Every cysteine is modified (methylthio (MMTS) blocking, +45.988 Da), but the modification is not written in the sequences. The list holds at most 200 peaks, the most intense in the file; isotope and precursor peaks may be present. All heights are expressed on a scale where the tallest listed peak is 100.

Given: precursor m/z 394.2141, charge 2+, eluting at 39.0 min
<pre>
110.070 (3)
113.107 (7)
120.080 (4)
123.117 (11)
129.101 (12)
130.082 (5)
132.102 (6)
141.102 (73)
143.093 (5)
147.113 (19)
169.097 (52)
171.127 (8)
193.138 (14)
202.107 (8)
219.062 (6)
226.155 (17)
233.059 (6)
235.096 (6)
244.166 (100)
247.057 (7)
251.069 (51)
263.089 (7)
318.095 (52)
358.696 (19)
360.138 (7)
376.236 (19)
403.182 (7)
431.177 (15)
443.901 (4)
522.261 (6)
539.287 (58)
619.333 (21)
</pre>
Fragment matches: y1-H2O = 129.10 | a2 = 141.10 | y1 = 147.11 | b2 = 169.10 | y2-H2O = 226.16 | int. CL-CO = 235.10 | y2 = 244.17 | int. CL = 263.09 | b3 = 318.10 | a4 = 403.18 | b4 = 431.18 | y5 = 619.33
Candidates:
  (+26)-AACLLPK: 0.85
Modified residues: an acetaldehyde adduct on the N-terminus | Precursor error: +0.6 ppm | Taxon: Homo sapiens | Measured neutral mass: 786.414 Da | Order not fixed by the main ion series: A1-A2

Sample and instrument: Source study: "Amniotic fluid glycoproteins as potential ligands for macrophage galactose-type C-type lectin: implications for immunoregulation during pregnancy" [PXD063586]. Species sampled: Homo sapiens. The sample: material: amniotic fluid. The protease here was trypsin. These spectra were measured on Orbitrap Exploris 480.